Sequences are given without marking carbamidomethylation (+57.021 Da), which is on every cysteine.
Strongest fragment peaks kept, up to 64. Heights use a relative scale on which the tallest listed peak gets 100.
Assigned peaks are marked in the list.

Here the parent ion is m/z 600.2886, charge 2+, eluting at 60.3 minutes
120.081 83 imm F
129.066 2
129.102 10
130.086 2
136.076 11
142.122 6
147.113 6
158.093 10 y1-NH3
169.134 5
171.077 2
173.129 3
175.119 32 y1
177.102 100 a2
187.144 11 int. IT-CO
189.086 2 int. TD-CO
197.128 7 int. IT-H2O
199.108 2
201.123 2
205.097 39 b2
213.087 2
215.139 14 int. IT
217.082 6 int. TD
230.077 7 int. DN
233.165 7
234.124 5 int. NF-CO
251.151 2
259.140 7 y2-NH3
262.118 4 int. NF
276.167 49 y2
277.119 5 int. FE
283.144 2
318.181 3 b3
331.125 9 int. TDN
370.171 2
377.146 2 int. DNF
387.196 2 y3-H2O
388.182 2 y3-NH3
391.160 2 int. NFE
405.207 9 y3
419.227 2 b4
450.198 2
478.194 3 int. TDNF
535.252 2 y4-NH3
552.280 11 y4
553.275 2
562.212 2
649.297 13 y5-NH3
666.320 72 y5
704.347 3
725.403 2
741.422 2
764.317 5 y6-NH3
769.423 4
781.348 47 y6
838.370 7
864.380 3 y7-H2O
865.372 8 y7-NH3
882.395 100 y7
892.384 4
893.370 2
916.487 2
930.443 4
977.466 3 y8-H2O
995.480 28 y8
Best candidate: GFITDNFETR
Confidence: 99%
Modified residues: none
Theoretical neutral mass: 1198.5619 Da
Matched intensity: 87%
Bonds covered: 8 of 9
From protein: N-acetyltransferase domain-containing protein (TDE_1481, Q73MM7)
Position in protein: 136-145

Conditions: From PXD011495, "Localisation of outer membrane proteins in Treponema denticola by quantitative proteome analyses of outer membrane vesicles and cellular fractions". Origin (species): Treponema denticola ATCC 35405. Experimental condition: strain: ATCC 35405. The enzyme used for digestion was trypsin. Mass spectrometer used: Q Exactive.